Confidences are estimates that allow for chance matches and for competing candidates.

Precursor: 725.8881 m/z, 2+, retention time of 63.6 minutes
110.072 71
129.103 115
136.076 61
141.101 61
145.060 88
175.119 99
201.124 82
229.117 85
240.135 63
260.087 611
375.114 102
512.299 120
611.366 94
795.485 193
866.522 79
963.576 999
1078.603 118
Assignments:
175.119 → y1+
512.299 → y4+
611.366 → y5+
795.485 → y7+
866.522 → y8+
963.576 → y9+
1078.603 → y10+
145.060 → b2+
260.087 → b3+
201.124 → int LS
229.117 → int DI
240.135 → int PAA
110.072 → imm. H
Putative IDs:
1. SGDIDPAALVHLSR (confidence 0.85)
2. SGDLDPAALVHLSR (confidence 0.10)
Leucine and isoleucine cannot be told apart here.
Elemental formula: C62H103N19O21 | Monoisotopic mass: 1449.7576 Da | Precursor mass error: +2.8 ppm | Bond coverage: 9 of 13 | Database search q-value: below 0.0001 | Measured neutral mass: 1449.762 Da | Residues the ladder does not order: S1-G2, A8-L9, H11-S13

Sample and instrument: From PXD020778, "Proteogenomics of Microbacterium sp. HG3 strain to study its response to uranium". The sample material stems from Microbacterium sp. Conditions of this sample: strain: HG3. Digested with trypsin. The peptides were measured on Q Exactive HF.